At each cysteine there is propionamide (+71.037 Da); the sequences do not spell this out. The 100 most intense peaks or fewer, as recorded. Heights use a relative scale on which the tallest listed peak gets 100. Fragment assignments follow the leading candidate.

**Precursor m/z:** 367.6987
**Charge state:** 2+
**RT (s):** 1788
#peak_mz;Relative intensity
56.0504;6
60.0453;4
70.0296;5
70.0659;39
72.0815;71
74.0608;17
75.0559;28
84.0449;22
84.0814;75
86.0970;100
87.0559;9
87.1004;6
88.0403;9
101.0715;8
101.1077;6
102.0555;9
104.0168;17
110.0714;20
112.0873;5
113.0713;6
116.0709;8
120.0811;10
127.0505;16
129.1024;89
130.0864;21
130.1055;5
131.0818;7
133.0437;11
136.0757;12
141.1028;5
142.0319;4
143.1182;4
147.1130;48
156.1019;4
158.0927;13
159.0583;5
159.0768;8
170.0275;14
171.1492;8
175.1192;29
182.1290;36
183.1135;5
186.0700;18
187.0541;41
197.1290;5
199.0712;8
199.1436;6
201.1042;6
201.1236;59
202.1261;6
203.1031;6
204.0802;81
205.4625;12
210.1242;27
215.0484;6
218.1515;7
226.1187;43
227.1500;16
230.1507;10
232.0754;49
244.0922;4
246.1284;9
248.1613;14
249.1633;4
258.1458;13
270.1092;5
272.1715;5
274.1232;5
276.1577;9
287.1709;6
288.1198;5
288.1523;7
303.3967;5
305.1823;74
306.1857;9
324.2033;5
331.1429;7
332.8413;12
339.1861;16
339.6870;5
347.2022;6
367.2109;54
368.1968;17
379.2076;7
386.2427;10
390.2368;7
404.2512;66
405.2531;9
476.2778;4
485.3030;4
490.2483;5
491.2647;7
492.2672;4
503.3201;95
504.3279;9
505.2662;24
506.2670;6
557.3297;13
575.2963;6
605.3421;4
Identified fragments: 147.1130 = y(1), 248.1613 = y(2), 305.1823 = y(3), 404.2512 = y(4), 503.3201 = y(5), 339.1861 = y(6)²⁺, 232.0754 = b(2), 331.1429 = b(3), 129.1024 = y(1)-H2O, 130.0864 = y(1)-NH3, 230.1507 = y(2)-H2O, 287.1709 = y(3)-H2O, 288.1523 = y(3)-NH3, 386.2427 = y(4)-H2O, 204.0802 = a(2), 258.1458 = int(VGT), 72.0815 = V immonium, 74.0608 = T immonium, 84.0814 = K-NH3 immonium, 101.1077 = K immonium, 130.1055 = y(1)-H2O isotope, 249.1633 = y(2) isotope, 306.1857 = y(3) isotope, 339.6870 = y(6)²⁺ isotope, 405.2531 = y(4) isotope, 504.3279 = y(5) isotope
Peptide: GCVVGTK, 99%
Theoretical neutral mass: 733.3793 Da; Precursor mass error: +4.9 ppm; Explained intensity: 45%; Protein match: Large ribosomal subunit protein uL3 (RPL3, P39023); Position in protein: 335-341; Taxon: Homo sapiens; Order not fixed by the main ion series: none

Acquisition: Sample source (organism): Homo sapiens. Conditions of this sample: material: anti-Flag immunoprecipitate from whole-cell lysate; extract: Flag affinity pull-down, SDS-PAGE gel bands. The protease used was trypsin. Measured on Q Exactive HF (HCD).